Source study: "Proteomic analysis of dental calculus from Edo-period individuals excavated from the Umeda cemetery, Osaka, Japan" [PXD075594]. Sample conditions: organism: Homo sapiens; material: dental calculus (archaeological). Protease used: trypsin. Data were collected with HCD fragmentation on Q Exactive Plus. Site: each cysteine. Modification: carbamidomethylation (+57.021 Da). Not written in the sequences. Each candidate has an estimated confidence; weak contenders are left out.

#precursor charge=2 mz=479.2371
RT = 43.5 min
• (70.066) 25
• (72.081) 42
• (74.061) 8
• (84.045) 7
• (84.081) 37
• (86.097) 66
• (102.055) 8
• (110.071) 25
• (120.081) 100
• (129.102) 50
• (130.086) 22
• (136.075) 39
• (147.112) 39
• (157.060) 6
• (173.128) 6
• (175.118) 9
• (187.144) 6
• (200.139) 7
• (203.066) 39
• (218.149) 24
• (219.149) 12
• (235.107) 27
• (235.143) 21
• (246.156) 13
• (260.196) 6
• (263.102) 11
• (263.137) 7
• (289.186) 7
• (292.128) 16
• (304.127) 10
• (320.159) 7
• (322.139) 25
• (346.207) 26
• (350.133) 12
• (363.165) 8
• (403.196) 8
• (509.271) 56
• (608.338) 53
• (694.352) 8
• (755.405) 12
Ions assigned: 147.11 y1, 218.15 y2, 289.19 y3, 346.21 y4, 509.27 y5, 608.34 y6, 755.41 y7, 203.07 b2, 350.13 b3, 129.10 y1-H2O, 130.09 y1-NH3, 200.14 y2-H2O, 322.14 a3, 235.11 internal N[Deamidated]F-CO, 235.14 internal VY-CO, 263.10 internal N[Deamidated]F, 263.14 internal VY, 292.13 internal YGA, 320.16 internal VYG, 363.17 internal YGAA, 72.08 imm V, 84.08 imm K-NH3, 120.08 imm F, 136.08 imm Y
Peptide call: SN[Deamidated]FVYGAAK [confident, 98%]
Elemental formula: C44H64N10O14 | Precursor error: -0.7 ppm | Matched intensity: 76% | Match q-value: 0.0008 | Measured neutral mass: 956.460 Da | Residues whose order the peaks leave open: S1-N2